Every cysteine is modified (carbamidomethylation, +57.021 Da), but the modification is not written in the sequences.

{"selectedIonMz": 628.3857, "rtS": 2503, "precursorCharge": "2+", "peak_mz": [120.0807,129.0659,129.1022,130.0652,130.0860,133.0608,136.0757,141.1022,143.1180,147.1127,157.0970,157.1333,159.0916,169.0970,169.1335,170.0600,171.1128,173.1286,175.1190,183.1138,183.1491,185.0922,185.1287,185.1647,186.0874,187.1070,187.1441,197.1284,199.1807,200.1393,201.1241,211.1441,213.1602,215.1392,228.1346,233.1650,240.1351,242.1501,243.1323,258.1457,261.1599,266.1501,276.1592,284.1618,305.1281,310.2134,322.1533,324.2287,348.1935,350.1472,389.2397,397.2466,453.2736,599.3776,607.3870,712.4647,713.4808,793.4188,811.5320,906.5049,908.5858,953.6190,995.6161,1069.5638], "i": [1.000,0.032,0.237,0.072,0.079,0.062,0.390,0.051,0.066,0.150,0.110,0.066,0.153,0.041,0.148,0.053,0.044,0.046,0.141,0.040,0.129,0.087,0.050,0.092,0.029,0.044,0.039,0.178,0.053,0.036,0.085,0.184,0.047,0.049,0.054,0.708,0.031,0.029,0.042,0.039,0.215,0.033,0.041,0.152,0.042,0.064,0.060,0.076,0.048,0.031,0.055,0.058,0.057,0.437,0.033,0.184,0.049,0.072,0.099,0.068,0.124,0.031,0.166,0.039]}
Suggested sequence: FISPVLPLIEK
Reliability: confident, 99%
Modified residues: none; Theoretical neutral mass: 1254.7588 Da; Precursor error: -1.5 ppm; Intensity explained: 73%; Protein's organism: Gallus gallus; Order taken from the database: F1-I2, P7-L8
Assignments: Imm-F = 120.0807, y1-H2O = 129.1022, y1-NH3 = 130.0860, y1 = 147.1127, int. SP-CO = 157.0970, int. PV-CO = 169.1335, int. IS-CO = 173.1286, int. IS-H2O = 183.1138, int. LP-CO = 183.1491, int. SP = 185.0922, int. VL-CO = 185.1647, int. PV = 197.1284, int. IS = 201.1241, int. LP = 211.1441, int. VL = 213.1602, int. IE-CO = 215.1392, a2 = 233.1650, int. IE = 243.1323, y2-H2O = 258.1457, b2 = 261.1599, int. SPV-H2O = 266.1501, y2 = 276.1592, int. SPV = 284.1618, int. PVL = 310.2134, int. LPL = 324.2287, b3 = 348.1935, y3 = 389.2397, int. ISPV = 397.2466, int. PLIE = 453.2736, y5 = 599.3776, y6 = 712.4647, y7 = 811.5320, y8 = 908.5858, y9 = 995.6161

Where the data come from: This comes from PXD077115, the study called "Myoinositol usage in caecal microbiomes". Sample from Gallus gallus. The study asks how gut bacteria of laying hens use myo-inositol, using anaerobic enrichment cultures from ileal and caecal digesta of three hens grown in minimal medium without myo-inositol, with unlabelled myo-inositol or with 13C-labelled myo-inositol. Cultures were sampled over a 36 h time course for metaproteomics with protein stable-isotope probing and 13C-NMR metabolomics. Conditions of this sample: material: enrichment culture cell pellet from caecal digesta; treatment: 13C-labelled myo-inositol, 1 mM; dose: 1 mM; time: 8 hour incubation; medium: anaerobic minimal medium, 39 °C. The proteins underwent trypsin digestion. Note that the data were acquired on Q Exactive HF with HCD fragmentation.